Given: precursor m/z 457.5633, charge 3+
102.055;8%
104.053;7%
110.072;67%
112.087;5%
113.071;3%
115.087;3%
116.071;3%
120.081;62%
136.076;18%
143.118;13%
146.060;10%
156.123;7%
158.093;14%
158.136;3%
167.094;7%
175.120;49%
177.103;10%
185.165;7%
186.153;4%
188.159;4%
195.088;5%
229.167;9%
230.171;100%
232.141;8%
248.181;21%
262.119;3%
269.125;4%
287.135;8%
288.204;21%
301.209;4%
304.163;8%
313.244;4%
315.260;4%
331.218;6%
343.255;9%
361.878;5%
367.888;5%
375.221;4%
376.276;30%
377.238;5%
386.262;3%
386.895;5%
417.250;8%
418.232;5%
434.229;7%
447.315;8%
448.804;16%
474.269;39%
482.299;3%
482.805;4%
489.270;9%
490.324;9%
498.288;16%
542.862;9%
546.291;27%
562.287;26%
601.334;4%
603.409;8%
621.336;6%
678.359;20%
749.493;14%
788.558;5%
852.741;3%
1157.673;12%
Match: (+229.16)-MGAGM(+15.99)GFGLER - 95%
Modifications: a TMT 6/10/11-plex tag on the N-terminus and oxidation on M5
Precursor mass error: -0.3 ppm
Bonds covered: 9 of 10
Protein match: Heterogeneous nuclear ribonucleoprotein M (HNRNPM, P52272)
Residues: 486-496
Residues the ladder does not order: M1-G2
Peaks accounted for: 175.120 = y1+ | 304.163 = y2+ | 417.250 = y3+ | 474.269 = y4+ | 621.336 = y5+ | 678.359 = y6+ | 418.232 = b2+ | 489.270 = b3+ | 546.291 = b4+ | 158.093 = y1-NH3+ | 287.135 = y2-NH3+ | 262.119 = int GFG | 102.055 = Imm-E | 104.053 = Imm-M | 112.087 = Imm-R-NH3 | 120.081 = Imm-F | 230.171 = tag ion

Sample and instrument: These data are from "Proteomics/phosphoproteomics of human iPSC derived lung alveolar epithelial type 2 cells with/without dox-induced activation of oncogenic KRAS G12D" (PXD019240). The specimen is from Homo sapiens. Recorded for this sample: strain: iPSC line with NKX2-1 GFP and SFTPC tdTomato reporters; material: iPSC-derived alveolar epithelial type 2 cells; genotype: doxycycline-inducible KRAS G12D in AAVS1; extract: whole proteome; tmt mix: doxycycline vs vehicle. The proteins were cleaved with trypsin. Analysis was carried out on Q Exactive HF-X. Charge deconvolution was applied to those fragments whose charge was readable.